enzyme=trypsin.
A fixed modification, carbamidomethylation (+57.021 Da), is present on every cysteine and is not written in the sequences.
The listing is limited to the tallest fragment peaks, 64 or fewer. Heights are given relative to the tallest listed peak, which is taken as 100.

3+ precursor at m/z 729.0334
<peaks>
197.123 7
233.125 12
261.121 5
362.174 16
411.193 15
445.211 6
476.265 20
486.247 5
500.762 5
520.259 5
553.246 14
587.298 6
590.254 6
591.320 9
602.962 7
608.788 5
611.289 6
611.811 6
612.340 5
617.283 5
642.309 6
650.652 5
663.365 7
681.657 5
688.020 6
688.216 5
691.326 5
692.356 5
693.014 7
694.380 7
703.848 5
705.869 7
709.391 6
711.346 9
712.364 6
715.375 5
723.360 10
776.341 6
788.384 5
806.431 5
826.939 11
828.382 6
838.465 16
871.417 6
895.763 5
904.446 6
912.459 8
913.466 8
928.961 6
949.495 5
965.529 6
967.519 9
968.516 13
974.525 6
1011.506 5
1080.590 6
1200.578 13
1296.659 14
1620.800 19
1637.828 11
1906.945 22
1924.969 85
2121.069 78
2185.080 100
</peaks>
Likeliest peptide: M(+15.99)ITWNNLDTLESFKELSK 0.99
Modifications: oxidation on M1
Formula: C97H153N23O32S
Intensity explained: 50%
Bond coverage: 10 of 17
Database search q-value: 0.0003
Peptide ends: one end was not made by the enzyme
Order not shown by the fragments: M1-I2, S12-K14, E15-K18
Peaks accounted for: 476.265 = y4, 838.465 = y7, 967.519 = y8, 1080.590 = y9, 591.320 = y10^2, 1296.659 = y11, 1637.828 = y14, 912.459 = y15^2, 1924.969 = y16, 362.174 = b3, 776.341 = b6, 949.495 = y8-H2O, 1620.800 = y14-NH3, 1906.945 = y16-H2O, 871.417 = b7-H2O, 1200.578 = b10-H2O, 723.360 = precursor-NH3^3, 2185.080 = precursor